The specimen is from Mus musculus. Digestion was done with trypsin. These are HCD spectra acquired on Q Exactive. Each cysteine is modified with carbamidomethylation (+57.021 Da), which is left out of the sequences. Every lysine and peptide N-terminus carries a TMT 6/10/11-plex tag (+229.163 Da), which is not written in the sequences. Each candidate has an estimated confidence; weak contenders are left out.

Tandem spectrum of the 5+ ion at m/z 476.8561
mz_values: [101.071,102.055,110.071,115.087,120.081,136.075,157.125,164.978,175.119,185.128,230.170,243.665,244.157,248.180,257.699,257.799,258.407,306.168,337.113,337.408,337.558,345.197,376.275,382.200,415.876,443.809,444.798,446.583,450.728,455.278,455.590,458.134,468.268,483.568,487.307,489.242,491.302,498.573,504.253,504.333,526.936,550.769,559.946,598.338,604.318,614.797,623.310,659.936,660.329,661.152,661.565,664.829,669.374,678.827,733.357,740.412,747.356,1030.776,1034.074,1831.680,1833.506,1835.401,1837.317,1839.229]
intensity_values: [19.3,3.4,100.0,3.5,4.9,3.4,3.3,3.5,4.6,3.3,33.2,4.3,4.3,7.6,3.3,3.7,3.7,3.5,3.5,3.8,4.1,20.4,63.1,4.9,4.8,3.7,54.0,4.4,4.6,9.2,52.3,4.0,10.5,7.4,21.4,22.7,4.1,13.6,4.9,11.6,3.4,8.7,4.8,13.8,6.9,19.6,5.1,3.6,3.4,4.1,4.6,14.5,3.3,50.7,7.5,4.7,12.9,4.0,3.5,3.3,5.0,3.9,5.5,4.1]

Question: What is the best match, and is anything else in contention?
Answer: DFRDHAEQQHIAAQQK
ID confidence: confident, 99%
Close rivals: n/a

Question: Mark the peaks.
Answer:
101.071  immonium Q
102.055  immonium E
110.071  immonium H
120.081  immonium F
185.128  IA internal
230.170  intact tag
244.157  y2-17^2+
345.197  b1
376.275  y1
382.200  b4^2+
450.728  b5^2+
487.307  y2-17
498.573  b10^3+
504.333  y2
550.769  b7^2+
559.946  b12^3+
614.797  b8^2+
678.827  b9^2+
747.356  b10^2+

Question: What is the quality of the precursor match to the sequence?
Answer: Taking 476.8563 as the calculated m/z, the error equals -0.3 ppm.

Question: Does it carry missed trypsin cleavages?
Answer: It contains 1, located after R3.

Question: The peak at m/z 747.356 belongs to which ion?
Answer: The peak at m/z 747.356 belongs to b10^2+, i.e. the first 10 residues (DFRDHAEQQH), charge 2+.

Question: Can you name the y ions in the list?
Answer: y1 and y2.